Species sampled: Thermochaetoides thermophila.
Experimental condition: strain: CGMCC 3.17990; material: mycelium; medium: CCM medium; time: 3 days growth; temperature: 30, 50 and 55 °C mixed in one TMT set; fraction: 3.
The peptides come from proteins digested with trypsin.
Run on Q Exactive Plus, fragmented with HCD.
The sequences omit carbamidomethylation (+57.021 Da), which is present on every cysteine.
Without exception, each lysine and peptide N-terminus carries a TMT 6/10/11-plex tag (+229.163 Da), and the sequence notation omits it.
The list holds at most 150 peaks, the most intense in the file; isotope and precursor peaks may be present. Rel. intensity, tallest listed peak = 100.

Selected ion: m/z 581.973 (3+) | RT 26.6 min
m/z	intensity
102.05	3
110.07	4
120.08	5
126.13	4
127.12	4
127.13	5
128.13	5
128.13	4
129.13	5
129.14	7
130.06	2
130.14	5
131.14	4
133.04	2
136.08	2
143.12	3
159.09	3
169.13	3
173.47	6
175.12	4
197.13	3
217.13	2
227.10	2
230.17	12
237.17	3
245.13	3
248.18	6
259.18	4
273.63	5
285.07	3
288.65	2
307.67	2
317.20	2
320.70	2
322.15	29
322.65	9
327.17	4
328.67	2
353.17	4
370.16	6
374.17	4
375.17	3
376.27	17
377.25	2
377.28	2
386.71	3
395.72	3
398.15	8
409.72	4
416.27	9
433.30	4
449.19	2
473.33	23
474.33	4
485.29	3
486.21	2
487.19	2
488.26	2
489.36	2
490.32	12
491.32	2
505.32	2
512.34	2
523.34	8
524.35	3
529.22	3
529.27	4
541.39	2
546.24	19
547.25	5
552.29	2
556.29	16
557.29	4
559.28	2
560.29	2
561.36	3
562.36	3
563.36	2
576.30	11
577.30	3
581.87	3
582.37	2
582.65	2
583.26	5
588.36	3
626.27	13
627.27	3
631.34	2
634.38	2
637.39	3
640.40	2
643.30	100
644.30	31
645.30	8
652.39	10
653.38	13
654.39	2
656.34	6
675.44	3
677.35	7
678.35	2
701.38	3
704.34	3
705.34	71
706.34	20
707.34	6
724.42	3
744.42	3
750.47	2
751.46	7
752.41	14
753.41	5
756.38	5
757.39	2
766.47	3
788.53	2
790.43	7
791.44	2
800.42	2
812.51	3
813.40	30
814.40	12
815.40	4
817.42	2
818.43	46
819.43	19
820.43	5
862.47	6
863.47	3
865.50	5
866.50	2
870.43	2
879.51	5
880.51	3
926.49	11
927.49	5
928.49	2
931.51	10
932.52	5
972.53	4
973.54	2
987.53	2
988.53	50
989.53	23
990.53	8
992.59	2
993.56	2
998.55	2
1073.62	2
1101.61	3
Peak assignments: 175.12 (y1); 449.19 (y3); 546.24 (y4); 273.63 (y4++); 643.30 (y5); 322.15 (y5++); 756.38 (y6); 813.40 (y7); 926.49 (y8); 317.20 (b1); 416.27 (b2); 576.30 (b3); 705.34 (b4); 818.43 (b5); 931.51 (b6); 988.53 (b7); 1101.61 (b8); 529.22 (y4-NH3); 626.27 (y5-NH3); 800.42 (b5-H2O); 677.35 (a4); 790.43 (a5); 1073.62 (a8); 102.05 (immonium E); 133.04 (immonium C(cam)); 230.17 (tag ion); 126.13 (reporter ion); 127.12 (reporter ion); 127.13 (reporter ion); 128.13 (reporter ion); 128.13 (reporter ion); 129.13 (reporter ion); 129.14 (reporter ion); 130.14 (reporter ion); 131.14 (reporter ion); 322.65 (y5++ iso1); 547.25 (y4 iso1); 577.30 (b3 iso1); 627.27 (y5-NH3 iso1); 644.30 (y5 iso1); 645.30 (y5 iso2); 678.35 (a4 iso1); 706.34 (b4 iso1); 707.34 (b4 iso2); 757.39 (y6 iso1); 791.44 (a5 iso1); 814.40 (y7 iso1); 815.40 (y7 iso2); 819.43 (b5 iso1); 820.43 (b5 iso2); 927.49 (y8 iso1); 928.49 (y8 iso2); 932.52 (b6 iso1); 989.53 (b7 iso1); 990.53 (b7 iso2)
Candidate peptides: {"SVCEILGIPPCNR": 0.99}
Modified residues: only the fixed ones
Matched intensity: 64%
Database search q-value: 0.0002
Protein: ribose-phosphate diphosphokinase (CTHT_0004740, G0RXY6)
Position in protein: 19-31
Taxon: Chaetomium thermophilum
Neutral mass: 1742.897 Da
Order not fixed by the main ion series: C11-N12